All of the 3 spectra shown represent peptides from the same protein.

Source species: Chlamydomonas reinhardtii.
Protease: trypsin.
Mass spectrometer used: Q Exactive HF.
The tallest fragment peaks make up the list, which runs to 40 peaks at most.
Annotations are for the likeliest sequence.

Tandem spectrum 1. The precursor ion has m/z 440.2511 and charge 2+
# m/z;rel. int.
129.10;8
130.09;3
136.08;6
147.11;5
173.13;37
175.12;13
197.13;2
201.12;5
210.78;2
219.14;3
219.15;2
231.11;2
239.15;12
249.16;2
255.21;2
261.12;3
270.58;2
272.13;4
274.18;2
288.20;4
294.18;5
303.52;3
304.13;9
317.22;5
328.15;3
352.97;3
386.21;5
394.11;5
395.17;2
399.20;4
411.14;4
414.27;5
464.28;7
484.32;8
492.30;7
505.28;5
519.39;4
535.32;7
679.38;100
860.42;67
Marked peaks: 147.11: y1; 317.22: y3; 464.28: y4; 535.32: y5; 679.38: y7; 201.12: b2; 129.10: y1-H2O; 130.09: y1-NH3; 173.13: a2
ID: SIGSAFGLK, probability 99%

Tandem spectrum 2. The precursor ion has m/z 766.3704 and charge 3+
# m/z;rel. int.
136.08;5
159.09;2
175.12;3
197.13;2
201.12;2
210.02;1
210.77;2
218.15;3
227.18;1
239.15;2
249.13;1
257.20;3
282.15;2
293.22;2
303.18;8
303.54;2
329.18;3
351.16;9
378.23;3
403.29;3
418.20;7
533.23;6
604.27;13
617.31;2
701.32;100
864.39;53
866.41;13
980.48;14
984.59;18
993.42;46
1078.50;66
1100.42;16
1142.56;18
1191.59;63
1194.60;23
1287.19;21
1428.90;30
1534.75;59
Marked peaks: 175.12: y1; 303.18: y3; 418.20: y4; 533.23: y5; 604.27: y6; 701.32: y7; 351.16: y7 2+; 864.39: y8; 993.42: y9; 1078.50: b9; 1191.59: b10; 227.18: int(LL); 136.08: immonium Y
ID: KVLYNDETDLLEYPADDGAR, probability 99%

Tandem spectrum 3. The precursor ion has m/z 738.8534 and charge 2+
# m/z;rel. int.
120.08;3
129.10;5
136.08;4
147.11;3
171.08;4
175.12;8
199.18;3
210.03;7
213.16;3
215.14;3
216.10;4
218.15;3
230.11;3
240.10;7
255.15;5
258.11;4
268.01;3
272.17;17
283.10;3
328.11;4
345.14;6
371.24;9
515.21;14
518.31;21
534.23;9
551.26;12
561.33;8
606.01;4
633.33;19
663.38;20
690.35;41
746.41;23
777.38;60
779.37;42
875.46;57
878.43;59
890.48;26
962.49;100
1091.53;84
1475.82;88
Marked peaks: 175.12: y1; 272.17: y2; 371.24: y3; 518.31: y4; 633.33: y5; 875.46: y7; 962.49: y8; 1091.53: y9; 171.08: b2; 258.11: b3; 515.21: b5; 255.15: y2-NH3; 240.10: b3-H2O; 230.11: a3; 216.10: int(SQ); 345.14: int(SQE); 120.08: immonium F
ID: [Acetyl]-GASQESELDFVPR, probability 99%

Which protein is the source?
Uncharacterized protein (CHLRE_17g722750v5, A8J6H7).

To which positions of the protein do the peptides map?
GASQESELDFVPR (2-14), SIGSAFGLK (24-32), KVLYNDETDLLEYPADDGAR (178-197).

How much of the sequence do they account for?
12% coverage, from 42 of 363 residues.